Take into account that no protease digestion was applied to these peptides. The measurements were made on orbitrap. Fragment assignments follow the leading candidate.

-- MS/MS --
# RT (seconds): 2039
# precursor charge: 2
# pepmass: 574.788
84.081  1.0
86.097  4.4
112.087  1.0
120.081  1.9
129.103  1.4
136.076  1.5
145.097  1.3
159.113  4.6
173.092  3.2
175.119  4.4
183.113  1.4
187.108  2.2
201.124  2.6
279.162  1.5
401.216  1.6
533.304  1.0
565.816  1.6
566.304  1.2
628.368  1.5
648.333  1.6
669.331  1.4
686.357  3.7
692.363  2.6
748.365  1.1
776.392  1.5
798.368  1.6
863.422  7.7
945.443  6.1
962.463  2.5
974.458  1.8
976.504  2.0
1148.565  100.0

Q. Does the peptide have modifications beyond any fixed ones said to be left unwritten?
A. None to report.

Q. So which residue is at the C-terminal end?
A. Arginine, i.e. R.

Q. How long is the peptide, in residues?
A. Number of residues: 9.

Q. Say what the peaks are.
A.
175.119  y1 +R
401.216  y3 +PE
279.162  y4^2+ +R
686.357  y5 +E
962.463  y7 +FE
187.108  b2 +SV
748.365  b6
974.458  b8 +PE
669.331  y5-NH3
798.368  y6-NH3
945.443  y7-NH3
159.113  a2
1148.565  precursor
112.087  R-NH3 immonium
120.081  F immonium

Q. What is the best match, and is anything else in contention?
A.
* SVFEERPER: 99%

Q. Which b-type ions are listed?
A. b2, b6 and b8.

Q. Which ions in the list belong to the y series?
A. y1, y3, y4, y5 and y7.